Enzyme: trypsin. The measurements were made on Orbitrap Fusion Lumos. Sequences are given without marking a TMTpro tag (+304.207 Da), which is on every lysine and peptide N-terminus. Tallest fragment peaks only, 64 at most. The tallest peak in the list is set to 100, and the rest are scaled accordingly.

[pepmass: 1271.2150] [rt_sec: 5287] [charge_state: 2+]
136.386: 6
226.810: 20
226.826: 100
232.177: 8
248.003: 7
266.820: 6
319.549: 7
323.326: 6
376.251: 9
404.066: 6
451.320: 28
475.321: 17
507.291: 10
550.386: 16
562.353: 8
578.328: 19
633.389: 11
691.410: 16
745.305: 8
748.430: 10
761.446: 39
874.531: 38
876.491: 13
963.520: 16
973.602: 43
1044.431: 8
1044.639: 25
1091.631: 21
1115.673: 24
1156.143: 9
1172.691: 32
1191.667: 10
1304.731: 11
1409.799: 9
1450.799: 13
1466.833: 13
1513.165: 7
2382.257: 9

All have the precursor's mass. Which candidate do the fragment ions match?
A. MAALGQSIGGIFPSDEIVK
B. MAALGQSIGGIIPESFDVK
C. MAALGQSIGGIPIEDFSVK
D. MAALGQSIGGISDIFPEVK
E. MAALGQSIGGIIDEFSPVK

Answer: A

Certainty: confident, 99%
Fragment assignments: y1 at 451.320, y7 at 1091.631, b3 at 578.328, y2 at 550.386, b4 at 691.410, b7 at 963.520, b6 at 876.491, b12 at 1450.799, b2 at 507.291, b5 at 748.430